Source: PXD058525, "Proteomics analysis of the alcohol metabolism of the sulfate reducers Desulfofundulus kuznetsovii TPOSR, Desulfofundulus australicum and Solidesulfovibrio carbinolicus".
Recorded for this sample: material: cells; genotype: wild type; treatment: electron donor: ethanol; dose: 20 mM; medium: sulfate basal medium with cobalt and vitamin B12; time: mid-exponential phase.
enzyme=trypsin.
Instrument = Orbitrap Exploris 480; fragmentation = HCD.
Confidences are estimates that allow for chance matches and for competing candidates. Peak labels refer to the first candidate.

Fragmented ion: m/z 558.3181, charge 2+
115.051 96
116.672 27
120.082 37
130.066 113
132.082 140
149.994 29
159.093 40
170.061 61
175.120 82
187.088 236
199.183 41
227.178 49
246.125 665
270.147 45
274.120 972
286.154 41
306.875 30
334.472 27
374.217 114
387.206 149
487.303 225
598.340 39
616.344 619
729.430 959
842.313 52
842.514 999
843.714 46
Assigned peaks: immonium W = 159.093; y1 = 175.120; int(LL-CO) = 199.183; int(LL) = 227.178; a2 = 246.125; b2 = 274.120; y2-NH3 = 286.154; y3 = 374.217; b3 = 387.206; y4 = 487.303; y5-H2O = 598.340; y5 = 616.344; y6 = 729.430; y7 = 842.514
Plausible peptides:
* SWLLELAQR (prob. 99%)
Mods: none
Molecular formula: C51H82N14O14
Cleavages seen: 6 of 8
Observed mass: 1114.622 Da
Residues whose order the peaks leave open: S1-W2, A7-Q8